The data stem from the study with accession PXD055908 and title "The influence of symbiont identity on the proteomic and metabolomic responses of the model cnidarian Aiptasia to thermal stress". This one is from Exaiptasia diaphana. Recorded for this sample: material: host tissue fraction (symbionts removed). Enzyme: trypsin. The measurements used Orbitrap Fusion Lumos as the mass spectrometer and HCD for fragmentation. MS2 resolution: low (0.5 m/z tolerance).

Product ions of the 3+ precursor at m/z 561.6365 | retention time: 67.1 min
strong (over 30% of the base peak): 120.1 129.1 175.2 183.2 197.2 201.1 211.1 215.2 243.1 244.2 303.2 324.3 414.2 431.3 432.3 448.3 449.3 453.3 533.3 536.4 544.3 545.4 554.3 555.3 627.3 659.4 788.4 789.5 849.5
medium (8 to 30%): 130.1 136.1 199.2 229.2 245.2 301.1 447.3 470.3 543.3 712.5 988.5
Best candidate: EIPILETVEDIQQR
ID confidence: 99%
Modified residues: none
Elemental formula: C73H123N19O26
Calculated mass: 1681.8887 Da
Mass error: -0.6 ppm
Share of listed intensity explained: 42%
Observed mass: 1681.888 Da
Residues whose order the peaks leave open: E1-I2, P3-I4, L5-E6, T7-V8
Peak annotations:
- 175.2: y1
- 215.2: a2
- 243.1: b2
- 303.2: y2
- 431.3: y3
- 448.3: b8++
- 453.3: b4
- 544.3: y4
- 545.4: y4 iso1
- 659.4: y5
- 788.4: y6
- 789.5: y6 iso1
- 988.5: y8